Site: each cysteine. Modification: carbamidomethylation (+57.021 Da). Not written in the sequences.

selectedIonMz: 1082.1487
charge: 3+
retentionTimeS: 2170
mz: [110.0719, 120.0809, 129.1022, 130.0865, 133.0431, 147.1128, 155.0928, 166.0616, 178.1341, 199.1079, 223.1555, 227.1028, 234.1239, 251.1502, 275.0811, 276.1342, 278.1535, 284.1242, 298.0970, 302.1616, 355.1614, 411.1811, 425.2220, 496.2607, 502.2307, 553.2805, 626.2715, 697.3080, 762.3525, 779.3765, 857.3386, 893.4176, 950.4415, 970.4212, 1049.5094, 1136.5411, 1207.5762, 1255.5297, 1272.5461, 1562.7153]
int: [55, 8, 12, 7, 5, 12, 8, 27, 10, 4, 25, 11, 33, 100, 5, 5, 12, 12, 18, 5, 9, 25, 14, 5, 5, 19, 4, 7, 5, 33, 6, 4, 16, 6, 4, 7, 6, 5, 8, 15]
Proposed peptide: LHCNTACLTNSIHCPEEASVGNPEGAFMK [confident, 99%]
PTMs: only the fixed ones | Elemental formula: C134H210N40O46S4 | Calculated mass: 3243.4206 Da | Matched intensity: 86% | Cleavages seen: 19 of 28 | Source protein: Leucine-rich repeat-containing protein 37B (LRRC37B, Q96QE4) | Protein positions: 734-762 | Taxon: Homo sapiens | Measured neutral mass: 3243.424 Da
Annotated peaks: 147.1128 y1, 278.1535 y2, 425.2220 y3, 496.2607 y4, 553.2805 y5, 779.3765 y7, 893.4176 y8, 950.4415 y9, 1049.5094 y10, 1136.5411 y11, 1207.5762 y12, 1562.7153 y15, 251.1502 b2, 411.1811 b3, 626.2715 b5, 697.3080 b6, 857.3386 b7, 970.4212 b8, 1272.5461 b11, 129.1022 y1-H2O, 130.0865 y1-NH3, 762.3525 y7-NH3, 1255.5297 b11-NH3, 223.1555 a2, 199.1079 internal-PE-CO, 227.1028 internal-PE, 275.0811 internal-CN, 276.1342 internal-GAF, 284.1242 internal-PEG, 298.0970 internal-HC, 355.1614 internal-PEGA, 502.2307 internal-PEGAF, 110.0719 Imm-H, 120.0809 Imm-F, 133.0431 Imm-C(cam)

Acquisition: The biological material was derived from Homo sapiens. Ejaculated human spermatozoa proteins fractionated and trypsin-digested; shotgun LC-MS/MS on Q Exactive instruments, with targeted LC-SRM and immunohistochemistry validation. Experimental condition: material: ejaculated spermatozoa. Protein digestion was performed with trypsin. These are HCD spectra.